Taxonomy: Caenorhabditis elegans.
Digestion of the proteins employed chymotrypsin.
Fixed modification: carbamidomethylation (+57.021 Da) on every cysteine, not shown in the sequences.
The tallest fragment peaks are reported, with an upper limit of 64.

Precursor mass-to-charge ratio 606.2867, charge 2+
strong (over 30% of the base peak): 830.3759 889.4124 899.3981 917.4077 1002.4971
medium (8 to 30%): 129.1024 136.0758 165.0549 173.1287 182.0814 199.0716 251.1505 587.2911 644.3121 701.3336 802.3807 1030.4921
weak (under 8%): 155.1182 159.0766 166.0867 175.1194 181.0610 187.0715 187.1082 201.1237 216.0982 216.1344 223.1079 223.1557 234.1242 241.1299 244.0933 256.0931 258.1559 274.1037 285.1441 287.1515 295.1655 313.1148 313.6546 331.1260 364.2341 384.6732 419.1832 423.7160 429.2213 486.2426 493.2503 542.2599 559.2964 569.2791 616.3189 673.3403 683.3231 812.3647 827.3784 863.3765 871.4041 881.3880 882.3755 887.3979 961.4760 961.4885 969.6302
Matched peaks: 136.0758 (immonium Y), 159.0766 (int GT), 173.1287 (int SI-CO), 182.0814 (y1), 187.0715 (int GE), 201.1237 (int SI), 216.0982 (int GTG), 241.1299 (b2-NH3), 244.0933 (int GGE), 256.0931 (int GES-H2O), 258.1559 (b2), 274.1037 (int GES), 285.1441 (b6-H2O^2), 295.1655 (y2), 313.6546 (b7-H2O^2), 331.1260 (int GGES), 429.2213 (b4), 486.2426 (b5), 559.2964 (a6), 569.2791 (b6-H2O), 587.2911 (b6), 616.3189 (a7), 644.3121 (b7), 673.3403 (a8), 683.3231 (b8-H2O), 701.3336 (b8), 802.3807 (a9), 812.3647 (b9-H2O), 830.3759 (b9), 889.4124 (a10), 899.3981 (b10-H2O), 917.4077 (b10), 1002.4971 (a11), 1030.4921 (b11)
Candidate: TRGNGTGGESIY
Confidence: very strong
PTMs: none
Chemical formula: C49H78N16O20
Calculated mass: 1210.5578 Da
Backbone bonds with an ion: 9 of 11
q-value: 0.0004
Measured neutral mass: 1210.559 Da
Order taken from the database: T1-R2, G3-N4